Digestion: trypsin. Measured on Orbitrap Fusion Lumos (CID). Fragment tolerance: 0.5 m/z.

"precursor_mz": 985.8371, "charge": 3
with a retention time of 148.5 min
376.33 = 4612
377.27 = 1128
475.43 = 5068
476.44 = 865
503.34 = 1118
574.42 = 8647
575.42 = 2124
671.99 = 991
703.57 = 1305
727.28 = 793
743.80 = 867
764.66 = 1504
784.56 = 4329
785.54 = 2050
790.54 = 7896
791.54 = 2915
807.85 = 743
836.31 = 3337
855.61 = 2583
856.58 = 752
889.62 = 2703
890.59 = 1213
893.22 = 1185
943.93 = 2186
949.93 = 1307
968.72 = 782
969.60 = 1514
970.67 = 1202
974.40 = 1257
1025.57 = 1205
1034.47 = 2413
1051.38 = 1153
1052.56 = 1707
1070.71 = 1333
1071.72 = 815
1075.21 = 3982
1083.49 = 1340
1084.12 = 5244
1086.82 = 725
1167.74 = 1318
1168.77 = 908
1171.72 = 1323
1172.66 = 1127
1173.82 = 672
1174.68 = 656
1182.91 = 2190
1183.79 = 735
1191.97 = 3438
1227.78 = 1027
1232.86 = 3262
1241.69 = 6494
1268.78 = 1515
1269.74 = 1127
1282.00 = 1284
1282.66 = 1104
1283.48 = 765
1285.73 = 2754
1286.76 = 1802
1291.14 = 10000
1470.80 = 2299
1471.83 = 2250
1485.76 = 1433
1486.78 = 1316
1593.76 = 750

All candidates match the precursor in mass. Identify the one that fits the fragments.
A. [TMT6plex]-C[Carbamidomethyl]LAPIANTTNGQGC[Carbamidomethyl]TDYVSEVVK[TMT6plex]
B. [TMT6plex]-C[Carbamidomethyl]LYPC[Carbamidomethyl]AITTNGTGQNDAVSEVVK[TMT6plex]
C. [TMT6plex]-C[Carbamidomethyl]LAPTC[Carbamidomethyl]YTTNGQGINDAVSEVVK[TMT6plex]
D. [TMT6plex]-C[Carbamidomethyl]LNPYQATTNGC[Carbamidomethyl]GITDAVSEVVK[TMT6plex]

A = [TMT6plex]-C[Carbamidomethyl]LAPIANTTNGQGC[Carbamidomethyl]TDYVSEVVK[TMT6plex]. Per candidate, the matched b and y ions number 27 for A, 9 for B, 10 for C and 9 for D.

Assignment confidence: almost certain
Annotated peaks:
- y1, 376.33
- y2, 475.43
- y4, 703.57
- y5, 790.54
- y6, 889.62
- y8, 1167.74
- y9, 1268.78
- y11, 1485.76
- y11^2, 743.80
- y12^2, 807.85
- y13^2, 836.31
- y14^2, 893.22
- y17^2, 1051.38
- y18^2, 1086.82
- b2, 503.34
- b5, 784.56
- b6, 855.61
- b7, 969.60
- b8, 1070.71
- b9, 1171.72
- b10, 1285.73
- b11^2, 671.99
- b12, 1470.80
- b13^2, 764.66
- b18^2, 1083.49
- y3 or b3, 574.42
- y7 or b8-H2O, 1052.56
- y20^2 or b20^2, 1191.97
- y1+i, 377.27
- y2+i, 476.44
- b5+i, 785.54
- y5+i, 791.54
- b6+i, 856.58
- y6+i, 890.59
- b8+i, 1071.72
- y8+i, 1168.77
- b9+i, 1172.66
- y9+i, 1269.74
- b10+i, 1286.76
- b12+i, 1471.83
- y11+i, 1486.78